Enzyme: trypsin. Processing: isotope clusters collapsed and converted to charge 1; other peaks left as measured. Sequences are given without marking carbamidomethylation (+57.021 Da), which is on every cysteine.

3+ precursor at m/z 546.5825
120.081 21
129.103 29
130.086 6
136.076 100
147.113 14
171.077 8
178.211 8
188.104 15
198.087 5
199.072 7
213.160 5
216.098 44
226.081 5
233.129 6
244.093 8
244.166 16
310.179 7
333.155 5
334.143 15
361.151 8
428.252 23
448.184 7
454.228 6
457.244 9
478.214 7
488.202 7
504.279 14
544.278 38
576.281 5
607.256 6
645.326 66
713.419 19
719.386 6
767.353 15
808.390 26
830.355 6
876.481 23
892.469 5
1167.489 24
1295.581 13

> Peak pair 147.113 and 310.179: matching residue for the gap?
Delta = 163.066; match: tyrosine (Y) (residue mass 163.063).

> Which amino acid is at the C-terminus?
K (lysine).

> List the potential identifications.
NEVKDDEYTSFYK (99%)

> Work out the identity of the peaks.
  136.08 imm. Y
  645.33 y5
  216.10 a2
  544.28 y4
  129.10 y1-H2O
  808.39 y6
  1167.49 y9
  120.08 imm. F
  147.11 y1
  1295.58 y10
  457.24 y3
  244.09 b2
  310.18 y2
  488.20 int(KDDE)
  130.09 y1-NH3
  830.36 b7
  454.23 b4-NH3
  226.08 b2-H2O